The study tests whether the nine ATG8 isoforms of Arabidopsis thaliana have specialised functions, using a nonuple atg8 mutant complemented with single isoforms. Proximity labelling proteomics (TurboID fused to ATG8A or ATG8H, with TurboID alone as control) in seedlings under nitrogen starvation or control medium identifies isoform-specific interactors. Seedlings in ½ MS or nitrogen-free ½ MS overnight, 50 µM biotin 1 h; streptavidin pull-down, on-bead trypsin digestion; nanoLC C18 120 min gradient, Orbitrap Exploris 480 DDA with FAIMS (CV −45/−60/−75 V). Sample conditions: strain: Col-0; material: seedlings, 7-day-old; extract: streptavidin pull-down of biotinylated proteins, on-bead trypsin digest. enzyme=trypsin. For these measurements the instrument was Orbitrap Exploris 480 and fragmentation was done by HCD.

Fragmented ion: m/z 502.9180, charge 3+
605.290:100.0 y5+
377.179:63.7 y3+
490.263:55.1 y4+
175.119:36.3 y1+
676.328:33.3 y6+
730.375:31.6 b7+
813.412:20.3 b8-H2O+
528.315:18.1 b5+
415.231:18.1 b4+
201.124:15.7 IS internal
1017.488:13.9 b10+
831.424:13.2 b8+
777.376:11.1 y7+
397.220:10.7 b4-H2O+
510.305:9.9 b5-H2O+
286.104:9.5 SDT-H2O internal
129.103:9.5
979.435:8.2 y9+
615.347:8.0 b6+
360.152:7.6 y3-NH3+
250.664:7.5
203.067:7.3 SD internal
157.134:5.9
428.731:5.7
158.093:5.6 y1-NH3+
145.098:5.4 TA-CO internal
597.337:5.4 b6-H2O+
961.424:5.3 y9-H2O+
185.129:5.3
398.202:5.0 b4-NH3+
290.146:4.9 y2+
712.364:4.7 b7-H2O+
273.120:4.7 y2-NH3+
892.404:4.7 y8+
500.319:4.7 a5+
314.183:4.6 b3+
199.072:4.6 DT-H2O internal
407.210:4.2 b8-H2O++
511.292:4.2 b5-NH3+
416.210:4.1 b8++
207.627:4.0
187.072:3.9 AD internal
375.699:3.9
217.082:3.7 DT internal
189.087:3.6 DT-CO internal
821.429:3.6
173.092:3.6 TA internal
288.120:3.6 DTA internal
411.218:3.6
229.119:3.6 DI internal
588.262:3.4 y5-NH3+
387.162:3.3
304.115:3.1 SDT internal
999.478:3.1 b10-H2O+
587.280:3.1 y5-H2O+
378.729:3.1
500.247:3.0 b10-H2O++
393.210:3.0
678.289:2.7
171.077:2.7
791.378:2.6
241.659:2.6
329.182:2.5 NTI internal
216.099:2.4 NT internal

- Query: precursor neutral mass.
  1505.732 Da; that is (m/z − 1.00728) times 3.

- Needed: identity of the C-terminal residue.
  Arginine, i.e. R.

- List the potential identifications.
  KANTISDTADISDR [secure, 99%]

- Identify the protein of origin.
  Putative rRNA methyltransferase (AT9943_LOCUS16665, A0A7G2F2G4), residues 742 to 755 (shared; other genes: 6).

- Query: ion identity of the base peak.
  m/z 605.290 is identified as y5+, representing the last 5 residues (DISDR), charge 1+.

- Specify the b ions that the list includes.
  b3, b4, b5, b6, b7, b8 and b10.